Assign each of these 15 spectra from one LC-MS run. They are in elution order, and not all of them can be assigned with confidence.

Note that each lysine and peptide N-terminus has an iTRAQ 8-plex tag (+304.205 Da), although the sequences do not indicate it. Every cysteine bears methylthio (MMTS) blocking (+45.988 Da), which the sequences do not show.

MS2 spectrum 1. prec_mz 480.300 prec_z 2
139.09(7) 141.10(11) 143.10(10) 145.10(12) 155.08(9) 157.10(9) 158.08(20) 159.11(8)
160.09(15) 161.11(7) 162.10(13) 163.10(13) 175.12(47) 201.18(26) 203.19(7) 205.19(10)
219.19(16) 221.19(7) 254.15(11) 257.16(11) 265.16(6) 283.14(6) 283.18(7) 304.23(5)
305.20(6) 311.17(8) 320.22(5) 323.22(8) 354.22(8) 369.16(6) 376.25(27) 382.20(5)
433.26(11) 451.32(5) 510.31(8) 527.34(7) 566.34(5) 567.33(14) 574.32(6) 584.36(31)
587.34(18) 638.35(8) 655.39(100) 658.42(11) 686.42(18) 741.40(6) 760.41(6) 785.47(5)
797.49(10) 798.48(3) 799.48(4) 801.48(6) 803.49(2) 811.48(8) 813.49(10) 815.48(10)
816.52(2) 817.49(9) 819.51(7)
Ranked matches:
1) AGPGVVR: 0.65
Fragment assignments:
139.09(7)[?] 141.10(11)[?] 143.10(10)[?] 145.10(12)[?] 155.08(9)[?] 157.10(9)[?] 158.08(20)[?] 159.11(8)[?]
160.09(15)[?] 161.11(7)[?] 162.10(13)[?] 163.10(13)[?] 175.12(47)[y1] 201.18(26)[?] 203.19(7)[?] 205.19(10)[?]
219.19(16)[?] 221.19(7)[?] 254.15(11)[int PGV] 257.16(11)[y2-NH3] 265.16(6)[?] 283.14(6)[?] 283.18(7)[?] 304.23(5)[?]
305.20(6)[?] 311.17(8)[?] 320.22(5)[?] 323.22(8)[?] 354.22(8)[?] 369.16(6)[?] 376.25(27)[b1] 382.20(5)[?]
433.26(11)[?] 451.32(5)[?] 510.31(8)[y5-NH3] 527.34(7)[y5] 566.34(5)[?] 567.33(14)[y6-NH3] 574.32(6)[?] 584.36(31)[y6]
587.34(18)[b4] 638.35(8)[?] 655.39(100)[?] 658.42(11)[a5] 686.42(18)[b5] 741.40(6)[?] 760.41(6)[?] 785.47(5)[b6]
797.49(10)[?] 798.48(3)[?] 799.48(4)[?] 801.48(6)[?] 803.49(2)[?] 811.48(8)[?] 813.49(10)[?] 815.48(10)[?]
816.52(2)[?] 817.49(9)[?] 819.51(7)[?]

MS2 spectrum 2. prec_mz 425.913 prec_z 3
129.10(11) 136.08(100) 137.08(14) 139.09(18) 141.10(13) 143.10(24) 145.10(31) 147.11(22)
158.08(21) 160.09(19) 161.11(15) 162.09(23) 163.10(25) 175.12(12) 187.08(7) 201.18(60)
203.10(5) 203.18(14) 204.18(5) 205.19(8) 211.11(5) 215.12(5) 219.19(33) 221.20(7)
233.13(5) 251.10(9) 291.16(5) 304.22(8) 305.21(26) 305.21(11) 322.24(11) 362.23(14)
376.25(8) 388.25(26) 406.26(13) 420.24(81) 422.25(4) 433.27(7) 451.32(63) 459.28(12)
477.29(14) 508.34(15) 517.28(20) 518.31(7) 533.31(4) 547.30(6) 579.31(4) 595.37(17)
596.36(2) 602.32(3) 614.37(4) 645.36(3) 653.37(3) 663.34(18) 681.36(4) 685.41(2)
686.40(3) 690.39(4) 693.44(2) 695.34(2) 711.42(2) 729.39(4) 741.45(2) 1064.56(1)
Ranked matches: not identified

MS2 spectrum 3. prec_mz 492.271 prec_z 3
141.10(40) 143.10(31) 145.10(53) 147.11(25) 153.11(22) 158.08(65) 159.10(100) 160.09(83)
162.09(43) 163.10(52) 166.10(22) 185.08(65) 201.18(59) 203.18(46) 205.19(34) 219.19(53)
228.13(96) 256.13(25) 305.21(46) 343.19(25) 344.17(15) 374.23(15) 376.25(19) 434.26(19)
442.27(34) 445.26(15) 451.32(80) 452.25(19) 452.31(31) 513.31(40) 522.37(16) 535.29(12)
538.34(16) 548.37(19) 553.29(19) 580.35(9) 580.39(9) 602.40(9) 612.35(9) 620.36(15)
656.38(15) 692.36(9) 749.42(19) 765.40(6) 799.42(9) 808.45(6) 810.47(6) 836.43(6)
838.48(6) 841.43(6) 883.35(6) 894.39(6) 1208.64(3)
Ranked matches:
1) EPENYSK: 0.40
2) EELNM(ox)SK: 0.15
Fragment assignments (first sequence):
141.10(40)[?] 143.10(31)[?] 145.10(53)[?] 147.11(25)[?] 153.11(22)[?] 158.08(65)[?] 159.10(100)[?] 160.09(83)[?]
162.09(43)[?] 163.10(52)[?] 166.10(22)[?] 185.08(65)[?] 201.18(59)[?] 203.18(46)[?] 205.19(34)[?] 219.19(53)[?]
228.13(96)[?] 256.13(25)[?] 305.21(46)[intact tag] 343.19(25)[?] 344.17(15)[?] 374.23(15)[?] 376.25(19)[?] 434.26(19)[b1]
442.27(34)[?] 445.26(15)[?] 451.32(80)[y1] 452.25(19)[?] 452.31(31)[?] 513.31(40)[b2-H2O] 522.37(16)[?] 535.29(12)[?]
538.34(16)[y2] 548.37(19)[?] 553.29(19)[?] 580.35(9)[?] 580.39(9)[?] 602.40(9)[?] 612.35(9)[?] 620.36(15)[?]
656.38(15)[?] 692.36(9)[?] 749.42(19)[?] 765.40(6)[?] 799.42(9)[?] 808.45(6)[?] 810.47(6)[?] 836.43(6)[?]
838.48(6)[?] 841.43(6)[?] 883.35(6)[?] 894.39(6)[?] 1208.64(3)[?]

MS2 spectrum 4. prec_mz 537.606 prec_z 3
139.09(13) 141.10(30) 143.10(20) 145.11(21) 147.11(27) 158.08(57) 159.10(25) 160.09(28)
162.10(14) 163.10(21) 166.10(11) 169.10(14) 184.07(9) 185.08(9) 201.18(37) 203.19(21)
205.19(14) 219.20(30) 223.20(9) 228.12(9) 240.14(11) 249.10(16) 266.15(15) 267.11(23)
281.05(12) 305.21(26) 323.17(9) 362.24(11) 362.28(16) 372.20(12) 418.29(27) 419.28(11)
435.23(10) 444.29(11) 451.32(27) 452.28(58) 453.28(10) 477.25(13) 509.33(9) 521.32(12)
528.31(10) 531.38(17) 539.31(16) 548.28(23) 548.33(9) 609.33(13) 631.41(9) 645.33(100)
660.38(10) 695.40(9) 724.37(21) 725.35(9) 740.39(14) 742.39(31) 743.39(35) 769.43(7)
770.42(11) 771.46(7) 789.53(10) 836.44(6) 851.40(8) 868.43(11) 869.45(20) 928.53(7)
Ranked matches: unidentified

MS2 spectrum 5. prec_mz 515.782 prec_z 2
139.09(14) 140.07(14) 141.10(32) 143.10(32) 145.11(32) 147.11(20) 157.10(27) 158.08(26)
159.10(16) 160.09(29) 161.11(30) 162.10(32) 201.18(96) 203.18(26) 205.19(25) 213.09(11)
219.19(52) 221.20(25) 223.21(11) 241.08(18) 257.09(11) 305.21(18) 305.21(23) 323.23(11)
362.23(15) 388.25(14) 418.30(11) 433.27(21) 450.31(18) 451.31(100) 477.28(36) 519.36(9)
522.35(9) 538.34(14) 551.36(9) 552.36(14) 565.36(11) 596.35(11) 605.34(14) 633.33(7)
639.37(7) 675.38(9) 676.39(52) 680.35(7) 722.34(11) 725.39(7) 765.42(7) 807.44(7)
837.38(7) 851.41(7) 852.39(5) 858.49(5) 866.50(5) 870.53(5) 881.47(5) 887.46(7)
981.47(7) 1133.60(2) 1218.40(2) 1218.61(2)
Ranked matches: unknown

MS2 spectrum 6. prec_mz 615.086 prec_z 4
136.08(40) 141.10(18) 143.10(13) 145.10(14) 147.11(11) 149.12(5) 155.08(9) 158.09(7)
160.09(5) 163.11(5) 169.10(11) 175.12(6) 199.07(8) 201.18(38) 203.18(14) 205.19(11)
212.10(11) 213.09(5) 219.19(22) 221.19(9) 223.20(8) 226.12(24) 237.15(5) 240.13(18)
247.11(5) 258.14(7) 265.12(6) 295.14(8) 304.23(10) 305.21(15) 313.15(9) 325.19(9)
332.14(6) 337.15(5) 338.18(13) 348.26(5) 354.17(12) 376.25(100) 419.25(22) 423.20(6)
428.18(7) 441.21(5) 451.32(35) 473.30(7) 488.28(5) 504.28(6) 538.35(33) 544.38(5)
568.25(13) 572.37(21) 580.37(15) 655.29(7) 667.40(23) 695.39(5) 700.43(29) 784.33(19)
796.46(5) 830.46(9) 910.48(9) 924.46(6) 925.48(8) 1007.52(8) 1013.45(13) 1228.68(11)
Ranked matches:
1) APVQPQQSPAAAPGGTDEK: 0.90
Fragment assignments:
136.08(40)[?] 141.10(18)[?] 143.10(13)[?] 145.10(14)[?] 147.11(11)[?] 149.12(5)[?] 155.08(9)[?] 158.09(7)[?]
160.09(5)[?] 163.11(5)[?] 169.10(11)[?] 175.12(6)[?] 199.07(8)[?] 201.18(38)[?] 203.18(14)[?] 205.19(11)[?]
212.10(11)[int PGG] 213.09(5)[?] 219.19(22)[?] 221.19(9)[?] 223.20(8)[?] 226.12(24)[int APG] 237.15(5)[?] 240.13(18)[int PAA]
247.11(5)[?] 258.14(7)[?] 265.12(6)[?] 295.14(8)[?] 304.23(10)[?] 305.21(15)[?] 313.15(9)[int QSP] 325.19(9)[int PVQ]
332.14(6)[?] 337.15(5)[?] 338.18(13)[?] 348.26(5)[a1] 354.17(12)[?] 376.25(100)[b1] 419.25(22)[?] 423.20(6)[?]
428.18(7)[int PGGTD] 441.21(5)[int PQQS] 451.32(35)[y1] 473.30(7)[b2] 488.28(5)[?] 504.28(6)[y7++] 538.35(33)[?] 544.38(5)[a3]
568.25(13)[?] 572.37(21)[b3] 580.37(15)[y2] 655.29(7)[?] 667.40(23)[?] 695.39(5)[y3] 700.43(29)[b4] 784.33(19)[?]
796.46(5)[?] 830.46(9)[?] 910.48(9)[y6] 924.46(6)[?] 925.48(8)[?] 1007.52(8)[y7] 1013.45(13)[?] 1228.68(11)[?]

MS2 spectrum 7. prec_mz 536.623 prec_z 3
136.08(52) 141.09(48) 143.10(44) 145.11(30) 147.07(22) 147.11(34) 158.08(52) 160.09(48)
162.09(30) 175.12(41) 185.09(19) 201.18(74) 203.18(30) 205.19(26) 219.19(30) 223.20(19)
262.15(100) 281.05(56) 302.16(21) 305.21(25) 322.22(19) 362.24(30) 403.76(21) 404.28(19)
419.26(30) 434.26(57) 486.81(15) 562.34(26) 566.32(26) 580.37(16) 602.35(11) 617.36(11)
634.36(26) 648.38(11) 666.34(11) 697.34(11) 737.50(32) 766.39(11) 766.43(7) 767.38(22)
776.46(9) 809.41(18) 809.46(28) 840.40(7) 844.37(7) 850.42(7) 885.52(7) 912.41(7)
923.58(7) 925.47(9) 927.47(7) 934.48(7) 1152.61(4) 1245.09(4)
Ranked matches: unidentified

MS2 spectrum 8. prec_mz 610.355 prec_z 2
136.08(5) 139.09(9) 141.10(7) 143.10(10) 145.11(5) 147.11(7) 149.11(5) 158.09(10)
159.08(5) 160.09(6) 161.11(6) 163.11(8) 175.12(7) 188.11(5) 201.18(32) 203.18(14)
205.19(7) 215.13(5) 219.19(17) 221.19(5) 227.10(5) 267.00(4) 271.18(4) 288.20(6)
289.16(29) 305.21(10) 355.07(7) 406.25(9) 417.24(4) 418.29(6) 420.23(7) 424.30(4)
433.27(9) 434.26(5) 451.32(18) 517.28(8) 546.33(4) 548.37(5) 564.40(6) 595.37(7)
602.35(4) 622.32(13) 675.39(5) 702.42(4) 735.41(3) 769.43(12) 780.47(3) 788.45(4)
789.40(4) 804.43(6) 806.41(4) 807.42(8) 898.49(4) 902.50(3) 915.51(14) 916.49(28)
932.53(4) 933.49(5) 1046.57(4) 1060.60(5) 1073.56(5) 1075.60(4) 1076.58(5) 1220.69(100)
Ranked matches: unassigned

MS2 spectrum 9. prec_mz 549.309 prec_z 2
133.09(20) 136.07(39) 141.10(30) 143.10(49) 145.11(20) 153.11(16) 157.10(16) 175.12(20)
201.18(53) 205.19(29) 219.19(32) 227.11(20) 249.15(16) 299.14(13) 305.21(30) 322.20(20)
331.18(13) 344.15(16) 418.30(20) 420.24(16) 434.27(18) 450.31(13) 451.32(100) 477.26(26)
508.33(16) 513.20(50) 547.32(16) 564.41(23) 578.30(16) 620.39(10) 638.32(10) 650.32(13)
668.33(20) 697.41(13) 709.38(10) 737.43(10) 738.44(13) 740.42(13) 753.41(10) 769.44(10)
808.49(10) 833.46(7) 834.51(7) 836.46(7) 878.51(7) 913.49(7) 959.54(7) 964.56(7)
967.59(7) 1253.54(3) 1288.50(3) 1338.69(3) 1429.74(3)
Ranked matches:
1) LTTSESR: 0.30
Fragment assignments:
133.09(20)[?] 136.07(39)[?] 141.10(30)[?] 143.10(49)[?] 145.11(20)[?] 153.11(16)[?] 157.10(16)[?] 175.12(20)[y1]
201.18(53)[?] 205.19(29)[?] 219.19(32)[?] 227.11(20)[?] 249.15(16)[?] 299.14(13)[?] 305.21(30)[intact tag] 322.20(20)[?]
331.18(13)[?] 344.15(16)[?] 418.30(20)[b1] 420.24(16)[?] 434.27(18)[?] 450.31(13)[?] 451.32(100)[?] 477.26(26)[?]
508.33(16)[?] 513.20(50)[?] 547.32(16)[?] 564.41(23)[?] 578.30(16)[?] 620.39(10)[b3] 638.32(10)[?] 650.32(13)[?]
668.33(20)[?] 697.41(13)[?] 709.38(10)[?] 737.43(10)[?] 738.44(13)[?] 740.42(13)[?] 753.41(10)[?] 769.44(10)[?]
808.49(10)[?] 833.46(7)[?] 834.51(7)[?] 836.46(7)[b5] 878.51(7)[?] 913.49(7)[?] 959.54(7)[?] 964.56(7)[?]
967.59(7)[?] 1253.54(3)[?] 1288.50(3)[?] 1338.69(3)[?] 1429.74(3)[?]

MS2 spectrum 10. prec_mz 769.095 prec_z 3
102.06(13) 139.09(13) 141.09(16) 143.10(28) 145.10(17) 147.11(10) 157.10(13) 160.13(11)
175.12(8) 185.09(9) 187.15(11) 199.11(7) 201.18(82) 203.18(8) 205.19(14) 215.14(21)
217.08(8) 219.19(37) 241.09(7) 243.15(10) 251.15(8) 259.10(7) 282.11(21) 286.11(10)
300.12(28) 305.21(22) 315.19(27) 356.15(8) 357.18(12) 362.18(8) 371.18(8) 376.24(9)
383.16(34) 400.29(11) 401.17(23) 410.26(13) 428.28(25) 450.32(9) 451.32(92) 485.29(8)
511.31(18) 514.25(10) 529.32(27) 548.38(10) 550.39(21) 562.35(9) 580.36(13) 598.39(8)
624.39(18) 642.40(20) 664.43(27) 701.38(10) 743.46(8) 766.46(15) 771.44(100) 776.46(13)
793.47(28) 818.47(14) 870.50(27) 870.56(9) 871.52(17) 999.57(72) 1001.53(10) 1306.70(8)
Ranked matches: not identified

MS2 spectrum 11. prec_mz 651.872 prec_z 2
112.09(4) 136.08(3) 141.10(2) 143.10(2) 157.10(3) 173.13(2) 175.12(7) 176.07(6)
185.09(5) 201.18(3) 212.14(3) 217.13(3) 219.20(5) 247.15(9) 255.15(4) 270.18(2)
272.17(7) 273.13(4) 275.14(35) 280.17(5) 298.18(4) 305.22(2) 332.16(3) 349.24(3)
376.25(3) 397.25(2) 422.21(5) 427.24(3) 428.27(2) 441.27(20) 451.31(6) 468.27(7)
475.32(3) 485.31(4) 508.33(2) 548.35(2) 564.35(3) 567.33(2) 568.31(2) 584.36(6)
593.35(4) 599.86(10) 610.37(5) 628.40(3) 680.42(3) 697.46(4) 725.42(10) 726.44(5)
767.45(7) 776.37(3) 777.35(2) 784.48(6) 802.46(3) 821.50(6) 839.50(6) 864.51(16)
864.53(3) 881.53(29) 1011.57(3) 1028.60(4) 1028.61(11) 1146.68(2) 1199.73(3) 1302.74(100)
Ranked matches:
1) YSVIPTYR: 0.35
Fragment assignments:
112.09(4)[imm R-NH3] 136.08(3)[?] 141.10(2)[?] 143.10(2)[?] 157.10(3)[?] 173.13(2)[?] 175.12(7)[y1] 176.07(6)[?]
185.09(5)[?] 201.18(3)[?] 212.14(3)[?] 217.13(3)[?] 219.20(5)[?] 247.15(9)[?] 255.15(4)[?] 270.18(2)[?]
272.17(7)[?] 273.13(4)[?] 275.14(35)[?] 280.17(5)[?] 298.18(4)[?] 305.22(2)[?] 332.16(3)[?] 349.24(3)[?]
376.25(3)[?] 397.25(2)[?] 422.21(5)[y3-NH3] 427.24(3)[?] 428.27(2)[?] 441.27(20)[?] 451.31(6)[?] 468.27(7)[b1]
475.32(3)[?] 485.31(4)[?] 508.33(2)[?] 548.35(2)[?] 564.35(3)[?] 567.33(2)[?] 568.31(2)[?] 584.36(6)[?]
593.35(4)[?] 599.86(10)[?] 610.37(5)[?] 628.40(3)[?] 680.42(3)[?] 697.46(4)[?] 725.42(10)[?] 726.44(5)[?]
767.45(7)[b4] 776.37(3)[?] 777.35(2)[?] 784.48(6)[?] 802.46(3)[?] 821.50(6)[?] 839.50(6)[?] 864.51(16)[b5]
864.53(3)[?] 881.53(29)[?] 1011.57(3)[?] 1028.60(4)[?] 1028.61(11)[?] 1146.68(2)[?] 1199.73(3)[?] 1302.74(100)[p]

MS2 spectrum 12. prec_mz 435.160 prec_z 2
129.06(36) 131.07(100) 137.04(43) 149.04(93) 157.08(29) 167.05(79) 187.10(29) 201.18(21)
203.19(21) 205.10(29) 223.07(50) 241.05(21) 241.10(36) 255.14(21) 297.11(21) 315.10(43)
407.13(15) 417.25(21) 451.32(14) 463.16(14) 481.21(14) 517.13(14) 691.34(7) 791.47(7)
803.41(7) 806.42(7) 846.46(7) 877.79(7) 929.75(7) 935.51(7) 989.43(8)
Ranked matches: no peptide assigned

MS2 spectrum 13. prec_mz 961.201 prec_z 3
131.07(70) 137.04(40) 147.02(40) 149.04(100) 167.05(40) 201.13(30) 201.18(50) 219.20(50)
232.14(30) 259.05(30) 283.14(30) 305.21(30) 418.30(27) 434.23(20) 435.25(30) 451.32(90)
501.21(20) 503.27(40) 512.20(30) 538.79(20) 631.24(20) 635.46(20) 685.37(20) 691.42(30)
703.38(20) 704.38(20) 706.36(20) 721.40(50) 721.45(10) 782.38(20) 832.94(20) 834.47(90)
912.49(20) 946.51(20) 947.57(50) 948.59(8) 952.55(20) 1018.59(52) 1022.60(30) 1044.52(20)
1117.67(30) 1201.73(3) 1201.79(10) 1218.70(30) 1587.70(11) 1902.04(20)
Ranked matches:
1) ESSLILAVTPANMDLANSDALK: 0.90
Fragment assignments:
131.07(70)[?] 137.04(40)[?] 147.02(40)[?] 149.04(100)[?] 167.05(40)[?] 201.13(30)[?] 201.18(50)[?] 219.20(50)[?]
232.14(30)[?] 259.05(30)[?] 283.14(30)[?] 305.21(30)[intact tag] 418.30(27)[?] 434.23(20)[?] 435.25(30)[?] 451.32(90)[y1]
501.21(20)[?] 503.27(40)[b2-H2O] 512.20(30)[?] 538.79(20)[?] 631.24(20)[?] 635.46(20)[?] 685.37(20)[?] 691.42(30)[?]
703.38(20)[b4-H2O] 704.38(20)[?] 706.36(20)[?] 721.40(50)[b4] 721.45(10)[?] 782.38(20)[?] 832.94(20)[?] 834.47(90)[b5]
912.49(20)[?] 946.51(20)[?] 947.57(50)[b6] 948.59(8)[?] 952.55(20)[?] 1018.59(52)[b7] 1022.60(30)[?] 1044.52(20)[?]
1117.67(30)[b8] 1201.73(3)[?] 1201.79(10)[?] 1218.70(30)[b9] 1587.70(11)[?] 1902.04(20)[?]

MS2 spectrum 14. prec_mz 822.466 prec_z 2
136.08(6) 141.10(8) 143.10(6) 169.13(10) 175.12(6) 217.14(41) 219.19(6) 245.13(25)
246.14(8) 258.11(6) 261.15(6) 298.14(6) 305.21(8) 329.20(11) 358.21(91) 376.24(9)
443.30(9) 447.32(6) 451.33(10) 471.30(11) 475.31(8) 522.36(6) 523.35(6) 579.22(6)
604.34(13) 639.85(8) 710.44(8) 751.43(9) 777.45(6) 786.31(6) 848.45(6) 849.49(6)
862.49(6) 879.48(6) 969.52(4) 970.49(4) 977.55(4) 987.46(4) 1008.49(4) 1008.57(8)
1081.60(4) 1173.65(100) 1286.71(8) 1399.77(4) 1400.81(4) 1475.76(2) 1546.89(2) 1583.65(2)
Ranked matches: not identified

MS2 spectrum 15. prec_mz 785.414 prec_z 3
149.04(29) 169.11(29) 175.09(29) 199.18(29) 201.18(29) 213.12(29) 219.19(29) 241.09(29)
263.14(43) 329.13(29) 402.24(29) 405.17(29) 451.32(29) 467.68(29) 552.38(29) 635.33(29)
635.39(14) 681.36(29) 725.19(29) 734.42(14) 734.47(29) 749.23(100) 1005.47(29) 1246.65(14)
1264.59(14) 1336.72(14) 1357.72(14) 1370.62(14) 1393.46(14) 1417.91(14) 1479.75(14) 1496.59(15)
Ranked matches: none found

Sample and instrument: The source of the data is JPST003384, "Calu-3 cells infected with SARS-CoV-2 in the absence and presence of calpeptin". The biological source of the sample is Homo sapiens. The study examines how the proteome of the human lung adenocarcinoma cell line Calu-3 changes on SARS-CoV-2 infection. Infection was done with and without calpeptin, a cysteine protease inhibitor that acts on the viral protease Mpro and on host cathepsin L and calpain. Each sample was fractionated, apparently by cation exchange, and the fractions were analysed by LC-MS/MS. Conditions of this sample: strain: Calu-3; material: cells. Digestion enzyme: trypsin. Acquisition instrument: TripleTOF 5600.